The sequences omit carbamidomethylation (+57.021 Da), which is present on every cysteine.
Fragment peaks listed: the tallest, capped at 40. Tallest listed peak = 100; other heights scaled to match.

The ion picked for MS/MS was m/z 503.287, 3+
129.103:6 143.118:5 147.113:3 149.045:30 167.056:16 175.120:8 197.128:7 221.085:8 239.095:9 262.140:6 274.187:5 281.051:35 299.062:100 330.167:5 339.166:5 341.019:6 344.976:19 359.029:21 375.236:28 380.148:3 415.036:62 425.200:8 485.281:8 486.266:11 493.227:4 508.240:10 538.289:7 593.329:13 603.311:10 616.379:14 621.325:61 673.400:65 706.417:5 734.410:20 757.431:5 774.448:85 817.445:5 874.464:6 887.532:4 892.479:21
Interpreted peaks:
mz,ion
175.12,y1+ +R
274.19,y2+ +V
375.24,y3+ +T
616.38,y5+ +LQ
673.40,y6+ +G
774.45,y7+ +T
887.53,y8+ +I
508.24,b4+
621.33,b5+ +L
734.41,b6+ +I
892.48,b8+ +TG
485.28,y4-H2O+
486.27,y4-NH3+
603.31,b5-H2O+
817.45,b7-H2O+
874.46,b8-H2O+
593.33,a5+
706.42,a6+
330.17,internal SEL
380.15,internal YSE
493.23,internal YSEL
Hits:
1. KYSELITGLQTVR [very high]
Mods: none | Molecular formula: C67H114N18O21 | Theoretical neutral mass: 1506.8406 Da | Bonds covered: 8 of 12 | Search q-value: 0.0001 | Observed mass: 1506.839 Da

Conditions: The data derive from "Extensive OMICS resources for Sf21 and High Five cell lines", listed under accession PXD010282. The study covers Spodoptera frugiperda and Trichoplusia ni. Experimental condition: strain: High Five; material: cells; extract: tryptic peptides, high pH reversed-phase prefractionated; method: MaxQuant Andromeda peak list, HCD FTMS. The digest was prepared with trypsin. Processing: isotope clusters collapsed and converted to charge 1; other peaks left as measured.